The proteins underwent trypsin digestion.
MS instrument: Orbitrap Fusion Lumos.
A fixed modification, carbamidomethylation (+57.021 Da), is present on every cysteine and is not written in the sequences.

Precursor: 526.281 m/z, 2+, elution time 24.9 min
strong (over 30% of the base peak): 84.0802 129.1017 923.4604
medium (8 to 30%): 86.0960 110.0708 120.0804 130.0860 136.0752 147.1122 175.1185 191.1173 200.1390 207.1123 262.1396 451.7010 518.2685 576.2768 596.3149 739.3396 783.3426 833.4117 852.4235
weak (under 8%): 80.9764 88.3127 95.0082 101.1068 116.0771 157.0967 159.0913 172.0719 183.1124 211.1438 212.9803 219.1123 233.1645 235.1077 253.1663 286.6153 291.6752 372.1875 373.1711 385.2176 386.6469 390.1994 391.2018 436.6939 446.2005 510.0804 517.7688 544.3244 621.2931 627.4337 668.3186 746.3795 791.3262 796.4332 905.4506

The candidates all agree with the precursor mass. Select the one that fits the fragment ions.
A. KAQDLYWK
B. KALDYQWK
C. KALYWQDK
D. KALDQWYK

Candidate C. Count of matched b and y ions: 5 for A, 6 for B, 9 for C and 6 for D.

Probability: 99%
Identified fragments: y1 147.1122; y2 262.1396; y3 390.1994; y4 576.2768; y5 739.3396; y6 852.4235; y7 923.4604; b2 200.1390; b7 905.4506; y1-H2O 129.1017; y1-NH3 130.0860; y3-H2O 372.1875; y3-NH3 373.1711; b2-NH3 183.1124; a1 101.1068; parent-NH3++ 517.7688; imm. K-NH3 84.0802; imm. L/I 86.0960; imm. Y 136.0752; imm. W 159.0913